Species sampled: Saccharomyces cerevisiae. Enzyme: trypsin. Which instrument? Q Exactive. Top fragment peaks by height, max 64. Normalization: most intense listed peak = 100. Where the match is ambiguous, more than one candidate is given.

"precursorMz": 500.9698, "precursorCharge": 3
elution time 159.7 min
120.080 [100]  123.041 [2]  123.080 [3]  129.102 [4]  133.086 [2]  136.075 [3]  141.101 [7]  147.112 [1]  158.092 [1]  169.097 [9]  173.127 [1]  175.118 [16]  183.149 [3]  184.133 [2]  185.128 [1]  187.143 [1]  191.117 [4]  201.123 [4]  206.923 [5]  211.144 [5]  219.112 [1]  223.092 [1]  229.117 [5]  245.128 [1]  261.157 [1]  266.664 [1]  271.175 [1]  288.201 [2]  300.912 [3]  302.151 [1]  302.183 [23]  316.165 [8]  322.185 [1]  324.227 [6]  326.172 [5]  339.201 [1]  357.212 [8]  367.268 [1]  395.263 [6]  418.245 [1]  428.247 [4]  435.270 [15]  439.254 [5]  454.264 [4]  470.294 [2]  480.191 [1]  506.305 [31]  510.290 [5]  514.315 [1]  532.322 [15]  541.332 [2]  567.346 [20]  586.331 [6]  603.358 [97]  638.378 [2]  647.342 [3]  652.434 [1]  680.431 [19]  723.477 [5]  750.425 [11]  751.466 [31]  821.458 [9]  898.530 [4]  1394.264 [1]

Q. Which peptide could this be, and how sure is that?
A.
- KLDPLLAFPAFLR (confidence 0.99)

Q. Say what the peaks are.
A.
120.080,imm F
141.101,internal-PA-CO
158.092,y1-NH3
169.097,internal-PA
175.118,y1
183.149,internal-PL-CO
185.128,internal-LA
191.117,internal-AF-CO
201.123,internal-LD-CO
211.144,internal-PL
219.112,internal-AF
229.117,internal-LD
245.128,internal-FP
261.157,internal-FL
271.175,y2-NH3
288.201,y2
302.183,y5^2
316.165,internal-AFP
324.227,internal-PLL
326.172,internal-LDP
339.201,b3-H2O
357.212,b3
395.263,internal-PLLA
418.245,y3-NH3
435.270,y3
439.254,internal-LDPL
454.264,b4
506.305,y4
567.346,b5
586.331,y5-NH3
603.358,y5
652.434,a6
680.431,b6
723.477,a7
750.425,y6
751.466,b7
821.458,y7
898.530,b8

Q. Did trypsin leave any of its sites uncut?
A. Uncut after K1; total 1.

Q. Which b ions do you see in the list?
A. b3, b4, b5, b6, b7 and b8.

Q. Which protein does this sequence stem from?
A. Mannosyl phosphorylinositol ceramide synthase SUR1 (SUR1, P33300), residues 146 to 158.

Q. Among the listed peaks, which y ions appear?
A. y1, y2, y3, y4, y5, y6 and y7.